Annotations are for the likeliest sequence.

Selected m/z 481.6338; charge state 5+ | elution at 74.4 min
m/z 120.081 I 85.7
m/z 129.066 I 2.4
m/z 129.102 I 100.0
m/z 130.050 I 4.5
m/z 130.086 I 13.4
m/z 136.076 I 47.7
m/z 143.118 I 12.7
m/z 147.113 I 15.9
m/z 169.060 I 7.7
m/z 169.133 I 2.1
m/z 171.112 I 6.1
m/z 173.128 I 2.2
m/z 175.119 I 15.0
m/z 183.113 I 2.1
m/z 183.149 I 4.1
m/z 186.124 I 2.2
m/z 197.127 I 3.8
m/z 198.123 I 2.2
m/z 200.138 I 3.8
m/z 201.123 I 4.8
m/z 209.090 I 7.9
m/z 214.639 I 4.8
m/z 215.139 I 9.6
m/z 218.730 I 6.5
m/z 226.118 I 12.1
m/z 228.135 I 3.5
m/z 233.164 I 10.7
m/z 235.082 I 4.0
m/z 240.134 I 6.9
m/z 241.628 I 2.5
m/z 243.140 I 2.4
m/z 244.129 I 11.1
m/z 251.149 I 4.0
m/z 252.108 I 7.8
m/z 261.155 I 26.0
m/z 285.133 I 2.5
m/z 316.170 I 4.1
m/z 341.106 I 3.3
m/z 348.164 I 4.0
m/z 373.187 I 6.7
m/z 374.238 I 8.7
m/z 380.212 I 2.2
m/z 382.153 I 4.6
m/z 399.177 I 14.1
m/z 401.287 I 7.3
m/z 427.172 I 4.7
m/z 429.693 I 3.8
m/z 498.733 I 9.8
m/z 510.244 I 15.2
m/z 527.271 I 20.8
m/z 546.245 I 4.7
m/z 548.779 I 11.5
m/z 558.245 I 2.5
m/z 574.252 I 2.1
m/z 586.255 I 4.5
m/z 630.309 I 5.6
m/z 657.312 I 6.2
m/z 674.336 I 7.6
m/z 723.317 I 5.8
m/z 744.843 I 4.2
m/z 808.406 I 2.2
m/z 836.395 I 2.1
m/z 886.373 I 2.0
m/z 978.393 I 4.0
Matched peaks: Imm-F = 120.081 | y1-H2O = 129.102 | y1-NH3 = 130.086 | Imm-Y = 136.076 | y1 = 147.113 | internal-IN-CO = 200.138 | internal-IN = 228.135 | y2-NH3 = 244.129 | internal-HI = 251.149 | internal-NH = 252.108 | y2 = 261.155 | internal-HF = 285.133 | b3-NH3 = 373.187 | y3 = 374.238 | internal-FNH = 399.177 | b4-NH3 = 510.244 | b4 = 527.271 | internal-FNHF = 546.245 | y9 2+ = 548.779 | y10 2+ = 630.309 | b5-NH3 = 657.312 | b5 = 674.336 | y13 2+ = 744.843
Interpretation: KFNHFIEGGDYGNREEHINK - probable
Elemental formula: C106H154N32O33
Matched intensity: 67%
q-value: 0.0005
Observed mass: 2403.133 Da
Residues the ladder does not order: K1-H4, I6-E7, G8-D10, G12-H17

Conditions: The protein sample was treated with trypsin for digestion. Data were collected with HCD fragmentation on Q Exactive.